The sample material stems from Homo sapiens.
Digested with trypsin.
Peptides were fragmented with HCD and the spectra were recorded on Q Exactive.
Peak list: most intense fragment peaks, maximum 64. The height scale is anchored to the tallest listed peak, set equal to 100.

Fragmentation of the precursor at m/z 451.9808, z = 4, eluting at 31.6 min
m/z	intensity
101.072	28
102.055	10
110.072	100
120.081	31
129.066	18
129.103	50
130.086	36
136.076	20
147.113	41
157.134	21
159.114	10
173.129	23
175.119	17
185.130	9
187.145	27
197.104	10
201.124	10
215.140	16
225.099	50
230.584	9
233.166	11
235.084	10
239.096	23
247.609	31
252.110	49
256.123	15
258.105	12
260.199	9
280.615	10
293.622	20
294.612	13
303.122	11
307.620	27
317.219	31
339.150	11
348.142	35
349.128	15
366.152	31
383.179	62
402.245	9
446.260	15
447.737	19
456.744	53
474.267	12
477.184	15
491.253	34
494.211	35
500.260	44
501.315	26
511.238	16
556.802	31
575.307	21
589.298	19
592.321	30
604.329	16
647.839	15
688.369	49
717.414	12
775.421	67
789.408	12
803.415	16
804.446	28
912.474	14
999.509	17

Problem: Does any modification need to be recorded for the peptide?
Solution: None.

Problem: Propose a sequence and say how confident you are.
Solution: HNNQQALSHSIEEGLK, probability 0.99

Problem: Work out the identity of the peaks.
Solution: {"101.072": "Q immonium", "102.055": "E immonium", "110.072": "H immonium", "129.103": "y1-H2O+", "130.086": "y1-NH3+", "147.113": "y1+", "157.134": "int(AL-CO)", "159.114": "y3++", "173.129": "int(LS-CO)", "185.130": "int(AL)", "197.104": "int(SH-CO)", "201.124": "int(LS)", "225.099": "int(SH)", "235.084": "b2-NH3+", "239.096": "b4-NH3++", "247.609": "b4++", "252.110": "b2+", "260.199": "y2+", "303.122": "b5-NH3++", "317.219": "y3+", "348.142": "b3-H2O+", "349.128": "b3-NH3+", "366.152": "b3+", "446.260": "y4+", "447.737": "y8-H2O++", "456.744": "y8++", "477.184": "b4-NH3+", "491.253": "y9-H2O++", "494.211": "b4+", "500.260": "y9++", "556.802": "y10++", "575.307": "y5+", "592.321": "y11++", "647.839": "y12-NH3++", "775.421": "y7+", "912.474": "y8+", "999.509": "y9+"}

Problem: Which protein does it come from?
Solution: E3 ubiquitin-protein ligase RING2 (RNF2, Q99496), residues 134 to 149.

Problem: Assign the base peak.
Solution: m/z 110.072 = H immonium; the immonium ion of histidine.

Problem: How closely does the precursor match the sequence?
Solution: theoretical_mz=451.9789; error=+4.3 ppm.